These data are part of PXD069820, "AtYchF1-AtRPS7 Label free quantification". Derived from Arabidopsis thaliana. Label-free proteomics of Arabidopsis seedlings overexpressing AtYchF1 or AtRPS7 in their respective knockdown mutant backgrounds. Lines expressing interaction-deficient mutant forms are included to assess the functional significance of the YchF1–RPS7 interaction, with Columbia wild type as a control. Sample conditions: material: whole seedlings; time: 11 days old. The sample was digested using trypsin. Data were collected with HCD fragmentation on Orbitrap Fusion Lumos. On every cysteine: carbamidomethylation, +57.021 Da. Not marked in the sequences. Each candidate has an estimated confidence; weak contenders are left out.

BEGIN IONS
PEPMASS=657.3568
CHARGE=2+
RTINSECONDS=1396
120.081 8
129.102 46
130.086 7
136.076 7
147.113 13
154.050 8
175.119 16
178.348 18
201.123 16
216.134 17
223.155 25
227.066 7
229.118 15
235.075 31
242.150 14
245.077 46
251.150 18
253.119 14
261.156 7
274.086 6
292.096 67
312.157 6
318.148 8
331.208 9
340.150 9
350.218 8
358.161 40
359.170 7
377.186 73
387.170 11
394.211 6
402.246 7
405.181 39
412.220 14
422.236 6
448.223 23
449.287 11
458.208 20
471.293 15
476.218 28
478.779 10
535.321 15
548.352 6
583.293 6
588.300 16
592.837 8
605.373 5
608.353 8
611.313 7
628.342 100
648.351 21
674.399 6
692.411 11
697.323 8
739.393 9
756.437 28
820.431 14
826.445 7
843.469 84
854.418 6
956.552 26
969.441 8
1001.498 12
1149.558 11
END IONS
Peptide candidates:
* EDLLSKPENIR, 99%
What each peak is: 175.119 -> y1, 227.066 -> b2-H2O, 245.077 -> b2, 340.150 -> b3-H2O, 358.161 -> b3, 402.246 -> y3, 422.236 -> y7^2, 448.223 -> b8-NH3^2, 478.779 -> y8^2, 535.321 -> y9^2, 592.837 -> y10^2, 611.313 -> y5-NH3, 628.342 -> y5, 648.351 -> p-H2O^2, 756.437 -> y6, 826.445 -> y7-NH3, 843.469 -> y7, 956.552 -> y8
Apparently also in the isolation window: HIVVVGSMGGTNPDHPLNK/3 at m/z 658.01, with 147.113 -> y1, 251.150 -> b2, 261.156 -> y2, 350.218 -> b3, 449.287 -> b4, 471.293 -> y4, 548.352 -> b5, 605.373 -> b6, 608.353 -> y5, 692.411 -> b7, 820.431 -> y7, 1149.558 -> y11